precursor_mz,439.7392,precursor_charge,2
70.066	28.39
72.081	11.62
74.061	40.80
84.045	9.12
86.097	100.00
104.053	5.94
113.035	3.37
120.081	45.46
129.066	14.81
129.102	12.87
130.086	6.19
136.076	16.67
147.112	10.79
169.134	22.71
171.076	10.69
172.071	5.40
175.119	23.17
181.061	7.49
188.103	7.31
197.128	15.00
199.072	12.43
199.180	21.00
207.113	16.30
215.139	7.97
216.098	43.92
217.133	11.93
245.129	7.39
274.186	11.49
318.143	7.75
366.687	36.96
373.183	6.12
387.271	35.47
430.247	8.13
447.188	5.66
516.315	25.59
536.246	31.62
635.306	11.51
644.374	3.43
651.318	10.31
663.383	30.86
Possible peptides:
* TNFELVR - confident
Mods: none; Molecular formula: C39H63N11O12; Error: -2.2 ppm; Explained intensity: 53%; Bond coverage: 5 of 6; Protein: Proline dehydrogenase (PSYICH_LOCUS14308, A0A9P0D8L2); Location: 79-85; Residues whose order the peaks leave open: T1-N2
Matched peaks:
72.08  imm(V)
74.06  a1
84.05  imm(E-H2O)
86.10  imm(L/I)
120.08  imm(F)
175.12  y1
188.10  a2
199.07  b2-NH3
216.10  b2
274.19  y2
387.27  y3
516.32  y4
663.38  y5

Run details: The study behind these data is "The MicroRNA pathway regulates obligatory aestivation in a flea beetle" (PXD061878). Source organism: Psylliodes chrysocephalus. Conditions of this sample: material: whole body, adult females (pool of 4). Digestion of the proteins employed trypsin. Acquired on Q Exactive with HCD.